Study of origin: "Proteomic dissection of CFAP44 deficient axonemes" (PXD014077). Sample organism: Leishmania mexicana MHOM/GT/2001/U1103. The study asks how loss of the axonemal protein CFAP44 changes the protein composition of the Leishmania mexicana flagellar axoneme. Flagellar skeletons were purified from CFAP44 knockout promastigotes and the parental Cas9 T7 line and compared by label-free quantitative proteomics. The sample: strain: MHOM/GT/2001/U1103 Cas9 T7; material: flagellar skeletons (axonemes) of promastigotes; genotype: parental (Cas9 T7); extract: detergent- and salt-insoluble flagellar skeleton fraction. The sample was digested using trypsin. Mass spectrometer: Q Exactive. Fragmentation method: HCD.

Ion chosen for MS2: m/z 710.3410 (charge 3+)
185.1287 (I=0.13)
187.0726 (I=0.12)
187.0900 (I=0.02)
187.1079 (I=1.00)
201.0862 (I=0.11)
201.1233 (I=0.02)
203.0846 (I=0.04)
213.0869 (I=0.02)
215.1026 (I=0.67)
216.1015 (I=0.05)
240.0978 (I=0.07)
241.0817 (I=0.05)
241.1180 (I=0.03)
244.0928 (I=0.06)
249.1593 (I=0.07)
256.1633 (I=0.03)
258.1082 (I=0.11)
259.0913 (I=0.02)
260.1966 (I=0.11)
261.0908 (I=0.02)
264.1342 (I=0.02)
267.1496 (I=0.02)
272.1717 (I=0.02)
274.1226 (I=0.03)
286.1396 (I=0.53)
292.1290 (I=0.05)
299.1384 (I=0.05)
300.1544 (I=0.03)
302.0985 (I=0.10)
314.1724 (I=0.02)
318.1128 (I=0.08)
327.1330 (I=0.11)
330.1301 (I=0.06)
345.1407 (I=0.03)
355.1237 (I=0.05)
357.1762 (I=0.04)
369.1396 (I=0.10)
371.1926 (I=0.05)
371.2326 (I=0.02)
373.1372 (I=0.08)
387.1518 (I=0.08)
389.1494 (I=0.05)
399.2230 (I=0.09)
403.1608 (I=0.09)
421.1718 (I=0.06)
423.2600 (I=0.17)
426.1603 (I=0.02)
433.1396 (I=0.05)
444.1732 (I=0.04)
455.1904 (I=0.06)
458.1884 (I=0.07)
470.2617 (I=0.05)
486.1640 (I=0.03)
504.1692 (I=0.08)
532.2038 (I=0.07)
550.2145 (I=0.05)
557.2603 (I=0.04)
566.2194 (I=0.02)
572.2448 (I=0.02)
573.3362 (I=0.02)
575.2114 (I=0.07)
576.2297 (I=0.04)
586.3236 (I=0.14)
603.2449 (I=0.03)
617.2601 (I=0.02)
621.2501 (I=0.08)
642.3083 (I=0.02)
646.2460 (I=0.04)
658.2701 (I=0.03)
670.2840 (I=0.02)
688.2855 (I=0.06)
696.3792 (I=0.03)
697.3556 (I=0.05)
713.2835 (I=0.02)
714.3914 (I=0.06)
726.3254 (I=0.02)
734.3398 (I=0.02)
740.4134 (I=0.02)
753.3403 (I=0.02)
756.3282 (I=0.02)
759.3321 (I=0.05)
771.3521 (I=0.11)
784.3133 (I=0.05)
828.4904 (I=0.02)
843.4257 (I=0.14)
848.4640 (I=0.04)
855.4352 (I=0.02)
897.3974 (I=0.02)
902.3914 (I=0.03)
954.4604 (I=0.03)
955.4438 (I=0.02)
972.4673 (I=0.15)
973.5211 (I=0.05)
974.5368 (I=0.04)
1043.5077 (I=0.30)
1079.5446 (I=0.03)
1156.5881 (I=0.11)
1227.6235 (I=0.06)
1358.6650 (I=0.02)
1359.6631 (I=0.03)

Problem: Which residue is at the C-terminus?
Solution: Lysine, i.e. K.

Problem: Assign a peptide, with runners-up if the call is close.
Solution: DVAIADGEMAIAEEQYYIK
Certainty: 99%

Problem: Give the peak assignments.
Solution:
a2 187.1079
b2 215.1026
b3 286.1396
y8 1043.5077
y3 423.2600
y7 972.4673
y6 843.4257
y4 586.3236
AI internal 185.1287
AD internal 187.0726
y2 260.1966
EQ internal 258.1082
b8 771.3521
AE internal 201.0862
y9 1156.5881
YY internal 327.1330
DGE internal 302.0985
EEQ-H2O internal 369.1396
EQY-H2O internal 403.1608
b4 399.2230
GEM internal 318.1128
ADGE internal 373.1372
EEQ internal 387.1518
EQ-H2O internal 240.0978
AEEQ internal 458.1884
QYY internal 455.1904
EQY internal 421.1718
y10 1227.6235
AEE internal 330.1301
ADG internal 244.0928
y5-NH3 697.3556
EE-H2O internal 241.0817
GEMA internal 389.1494
YY-CO internal 299.1384
b5 470.2617
EEQY internal 550.2145
QY internal 292.1290
AIAD internal 371.1926
DGEM internal 433.1396
MA internal 203.0846
IADG internal 357.1762
b9 902.3914
IAD internal 300.1544
y7-H2O 954.4604
AIA internal 256.1633
b7 642.3083
y7-NH3 955.4438
EM internal 261.0908
b8-H2O 753.3403
IAE internal 314.1724
QY-CO internal 264.1342
y11 1358.6650
EE internal 259.0913

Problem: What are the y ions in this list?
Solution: y2, y3, y4, y6, y7, y8, y9, y10 and y11.

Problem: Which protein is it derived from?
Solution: Paraflagellar rod protein 2C (LMXM_16_1430, E9AQV6), residues 288 to 306.